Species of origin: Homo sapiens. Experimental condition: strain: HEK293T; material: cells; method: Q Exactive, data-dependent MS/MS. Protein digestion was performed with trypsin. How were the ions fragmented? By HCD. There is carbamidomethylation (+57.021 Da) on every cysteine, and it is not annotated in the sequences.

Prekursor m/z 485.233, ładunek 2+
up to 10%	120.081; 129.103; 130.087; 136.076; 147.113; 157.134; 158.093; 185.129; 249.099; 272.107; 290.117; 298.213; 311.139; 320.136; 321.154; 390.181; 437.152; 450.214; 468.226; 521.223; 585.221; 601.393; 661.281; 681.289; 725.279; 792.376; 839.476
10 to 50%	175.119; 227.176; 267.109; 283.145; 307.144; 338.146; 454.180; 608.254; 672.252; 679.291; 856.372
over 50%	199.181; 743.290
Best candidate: LLASMM(ox)CK - 98%
Monoisotopic mass: 968.4493 Da | Bond coverage: 7 of 7 | Source protein: Phosphoribosyl pyrophosphate synthase-associated protein 2 (PRPSAP2, O60256) | Observed mass: 968.451 Da | Residues whose order the peaks leave open: none
What each peak is:
  129.10 y1-H2O
  130.09 y1-NH3
  147.11 y1
  157.13 internal LA-CO
  185.13 internal LA
  199.18 a2
  227.18 b2
  290.12 y2-NH3
  298.21 b3
  307.14 y2
  390.18 y3-CH4SO
  437.15 y3-NH3
  454.18 y3
  521.22 y4-CH4SO
  585.22 y4
  608.25 y5-CH4SO
  672.25 y5
  679.29 y6-CH4SO
  725.28 y6-H2O
  743.29 y6
  792.38 y7-CH4SO
  856.37 y7